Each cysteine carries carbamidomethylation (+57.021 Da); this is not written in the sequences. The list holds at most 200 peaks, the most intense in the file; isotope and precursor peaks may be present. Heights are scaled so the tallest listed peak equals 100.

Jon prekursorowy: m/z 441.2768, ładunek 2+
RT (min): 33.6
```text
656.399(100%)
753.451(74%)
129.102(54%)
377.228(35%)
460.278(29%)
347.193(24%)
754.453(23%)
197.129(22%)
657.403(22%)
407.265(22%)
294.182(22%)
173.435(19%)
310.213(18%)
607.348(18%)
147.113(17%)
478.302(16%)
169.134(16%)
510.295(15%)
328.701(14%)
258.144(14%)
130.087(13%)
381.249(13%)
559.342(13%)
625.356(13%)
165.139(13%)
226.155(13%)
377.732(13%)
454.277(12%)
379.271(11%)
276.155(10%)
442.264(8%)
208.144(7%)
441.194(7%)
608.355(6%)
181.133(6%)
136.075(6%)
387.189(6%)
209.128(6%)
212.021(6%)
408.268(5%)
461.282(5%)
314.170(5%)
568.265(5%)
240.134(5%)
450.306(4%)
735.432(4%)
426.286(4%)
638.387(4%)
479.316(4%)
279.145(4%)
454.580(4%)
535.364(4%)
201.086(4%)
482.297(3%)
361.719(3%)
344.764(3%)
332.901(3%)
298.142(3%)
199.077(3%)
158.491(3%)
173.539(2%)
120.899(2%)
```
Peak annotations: 147.113 [y1], 276.155 [y2], 347.193 [y3], 460.278 [y4], 559.342 [y5], 656.399 [y6], 328.701 [y6++], 753.451 [y7], 377.228 [y7++], 226.155 [b2], 535.364 [b5], 735.432 [b7], 129.102 [y1-H2O], 130.087 [y1-NH3], 258.144 [y2-H2O], 442.264 [y4-H2O], 638.387 [y6-H2O], 208.144 [b2-H2O], 209.128 [b2-NH3], 169.134 [int. PV-CO], 197.129 [int. PV], 201.086 [int. AE], 294.182 [int. PPV], 310.213 [int. PVI], 314.170 [int. IAE], 381.249 [int. PVIA], 407.265 [int. PPVI], 478.302 [int. PPVIA], 510.295 [int. PVIAE], 607.348 [int. PPVIAE], 377.732 [y7++ 13C], 408.268 [int. PPVI 13C], 461.282 [y4 13C], 608.355 [int. PPVIAE 13C], 657.403 [y6 13C], 754.453 [y7 13C]
Peptide matches:
#1 KPPVIAEK (very high, 99%)
PTMs: none
Elemental formula: C41H72N10O11
Calculated monoisotopic mass: 880.5382 Da
Precursor mass error: +1.0 ppm
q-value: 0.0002
Protein: X-linked retinitis pigmentosa GTPase regulator-interacting protein 1 (Rpgrip1, Q9EPQ2)
Location: 1026-1033
Order not shown by the fragments: none

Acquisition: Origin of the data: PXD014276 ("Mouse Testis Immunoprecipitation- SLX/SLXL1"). Organism of origin: Mus musculus. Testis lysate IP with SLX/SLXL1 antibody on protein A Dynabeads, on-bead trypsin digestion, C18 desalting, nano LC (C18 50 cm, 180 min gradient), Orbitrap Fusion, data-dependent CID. Conditions of this sample: material: testis lysate; treatment: SLX/SLXL1 antibody immunoprecipitation. Peptides were generated by digestion with trypsin. Peptide fragmentation: HCD.